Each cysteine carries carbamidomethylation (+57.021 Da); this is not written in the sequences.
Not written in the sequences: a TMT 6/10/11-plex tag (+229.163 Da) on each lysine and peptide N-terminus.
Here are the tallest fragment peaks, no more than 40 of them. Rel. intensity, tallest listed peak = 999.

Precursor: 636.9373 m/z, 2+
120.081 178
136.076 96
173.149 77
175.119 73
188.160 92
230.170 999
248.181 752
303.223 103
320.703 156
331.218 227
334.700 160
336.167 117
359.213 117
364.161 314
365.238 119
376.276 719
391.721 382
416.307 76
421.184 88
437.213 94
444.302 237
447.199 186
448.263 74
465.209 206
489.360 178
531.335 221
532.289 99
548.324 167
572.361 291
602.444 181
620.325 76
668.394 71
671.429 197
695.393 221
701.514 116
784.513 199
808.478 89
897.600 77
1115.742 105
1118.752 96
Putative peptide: TLQVLIK (0.50); TIQVILK (0.50)
Leucine and isoleucine cannot be told apart here.
Neutral mass: 1271.860 Da
Annotated peaks (top candidate): 230.170 = intact tag, 376.276 = y1, 572.361 = b3, 444.302 = b2, 331.218 = b1, 784.513 = b5, 671.429 = b4, 602.444 = y3, 489.360 = y2, 701.514 = y4, 303.223 = a1, 897.600 = b6, 416.307 = a2

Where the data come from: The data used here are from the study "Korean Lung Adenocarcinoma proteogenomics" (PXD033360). Organism: Homo sapiens. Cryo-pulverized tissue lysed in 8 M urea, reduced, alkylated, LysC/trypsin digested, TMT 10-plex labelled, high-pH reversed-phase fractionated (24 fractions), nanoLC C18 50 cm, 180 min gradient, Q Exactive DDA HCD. Conditions of this sample: material: lung tissue; clinical group: never-smoker lung adenocarcinoma without EGFR or ALK alteration; extract: tryptic peptides, high-pH reversed-phase fraction, global proteome; fraction: 2. The sample was digested using trypsin. For these measurements the instrument was Q Exactive and fragmentation was done by HCD.